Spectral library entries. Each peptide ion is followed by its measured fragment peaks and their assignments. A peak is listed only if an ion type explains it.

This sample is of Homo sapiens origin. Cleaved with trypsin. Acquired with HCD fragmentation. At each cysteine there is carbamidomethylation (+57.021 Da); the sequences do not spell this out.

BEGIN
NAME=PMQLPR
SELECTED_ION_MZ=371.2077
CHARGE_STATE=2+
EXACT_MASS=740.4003
(644.355,1000) y5+
(513.315,864) y4+
(201.106,418) a2+
(255.145,241) y2-NH3+
(385.256,192) y3+
(272.172,190) y2+
(496.290,143) y4-NH3+
(495.304,142) y4-H2O+
(229.101,130) b2+
(175.119,100) y1+
(357.159,78) b3+
(260.106,65) internal-MQ
(627.329,38) y5-NH3+
(368.229,38) y3-NH3+
(373.190,19) internal-MQL
(158.093,19) y1-NH3+
(214.155,18) internal-QL-CO
(242.150,13) internal-QL
(362.694,12) precursor-NH3++
(322.680,11) y5++
(470.245,11) b4+
END
Conf.: confident

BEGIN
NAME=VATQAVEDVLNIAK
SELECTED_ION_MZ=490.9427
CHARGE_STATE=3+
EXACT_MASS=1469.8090
(558.361,1000) y5+
(471.257,783) b5+
(445.277,596) y4+
(147.113,583) y1+
(772.458,518) y7+
(129.102,501) y1-H2O+
(218.150,499) y2+
(130.086,462) y1-NH3+
(171.113,448) b2+
(102.055,433) Imm-E
(372.186,399) internal-ATQA
(143.118,387) a2+
(400.220,367) b4+
(201.124,320) y2-NH3+
(901.491,311) y8+
(301.151,293) internal-ATQ
(453.245,279) b5-H2O+
(341.216,258) internal-LNI
(382.208,203) b4-H2O+
(331.231,201) y3+
(200.138,184) y2-H2O+
(299.170,183) internal-QAV
(283.139,177) internal-ATQ-H2O
(454.236,177) b5-NH3+
(101.071,162) Imm-Q
(570.319,154) b6+
(657.424,154) y6+
(814.386,154) b8+
(254.150,147) b3-H2O+
(883.480,142) y8-H2O+
(344.144,86) internal-VED
(443.261,77) a5+
(327.201,66) internal-VLN
(428.251,66) y4-NH3+
END
Conf.: confident

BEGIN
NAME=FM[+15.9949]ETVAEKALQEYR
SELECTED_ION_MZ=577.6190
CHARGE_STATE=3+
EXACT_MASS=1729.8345
(120.081,1000) Imm-F
(779.400,419) y6+
(708.368,272) y5+
(595.284,254) y4+
(338.182,238) y2+
(907.500,196) y7+
(1107.575,161) y9+
(295.110,161) b2+
(718.865,155) y12++
(1036.528,154) y8+
(175.119,135) y1+
(454.251,129) y7++
(231.113,124) b2-CH4SO+
(173.128,115) internal-TV-CO
(709.862,114) y12-H2O++
(792.380,83) y13++
(554.286,56) y9++
(603.827,52) y10++
(654.348,50) y11++
(102.055,44) Imm-E
(201.122,40) internal-TV
(467.224,38) y3+
(424.152,36) b3+
(277.085,35) internal-M[+15.9949]E
(136.075,34) Imm-Y
(1206.633,32) y10+
(171.113,29) internal-VA
(143.118,27) internal-VA-CO
END
Conf.: confident